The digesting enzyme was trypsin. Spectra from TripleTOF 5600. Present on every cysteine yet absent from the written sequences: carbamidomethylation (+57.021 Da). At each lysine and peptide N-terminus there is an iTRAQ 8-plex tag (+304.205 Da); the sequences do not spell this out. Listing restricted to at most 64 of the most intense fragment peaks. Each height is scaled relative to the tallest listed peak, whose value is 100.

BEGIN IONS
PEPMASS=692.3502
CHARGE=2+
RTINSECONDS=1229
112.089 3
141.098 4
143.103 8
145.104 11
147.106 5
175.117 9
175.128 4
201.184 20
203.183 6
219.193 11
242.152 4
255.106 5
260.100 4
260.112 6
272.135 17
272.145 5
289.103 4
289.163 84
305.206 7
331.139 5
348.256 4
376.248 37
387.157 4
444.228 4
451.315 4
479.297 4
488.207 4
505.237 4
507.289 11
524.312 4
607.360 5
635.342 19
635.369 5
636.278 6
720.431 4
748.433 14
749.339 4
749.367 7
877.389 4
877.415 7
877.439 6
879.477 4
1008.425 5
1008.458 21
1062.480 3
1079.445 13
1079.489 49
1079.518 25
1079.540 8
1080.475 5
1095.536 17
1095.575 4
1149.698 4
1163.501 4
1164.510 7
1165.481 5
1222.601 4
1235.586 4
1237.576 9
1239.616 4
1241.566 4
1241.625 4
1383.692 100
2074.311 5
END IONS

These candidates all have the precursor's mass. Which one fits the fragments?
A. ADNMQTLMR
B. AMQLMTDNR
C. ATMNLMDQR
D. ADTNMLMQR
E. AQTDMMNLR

The answer is B.

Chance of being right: 99%
Explained peaks: 175.117 [y1] | 242.152 [internal QL] | 272.135 [y2-NH3] | 289.163 [y2] | 348.256 [a1] | 376.248 [b1] | 387.157 [y3-NH3] | 479.297 [a2] | 488.207 [y4-NH3] | 505.237 [y4] | 507.289 [b2] | 607.360 [a3] | 635.342 [b3] | 636.278 [y5] | 748.433 [b4] | 749.367 [y6] | 877.415 [y7] | 879.477 [b5] | 1008.458 [y8] | 1095.536 [b7] | 1383.692 [p]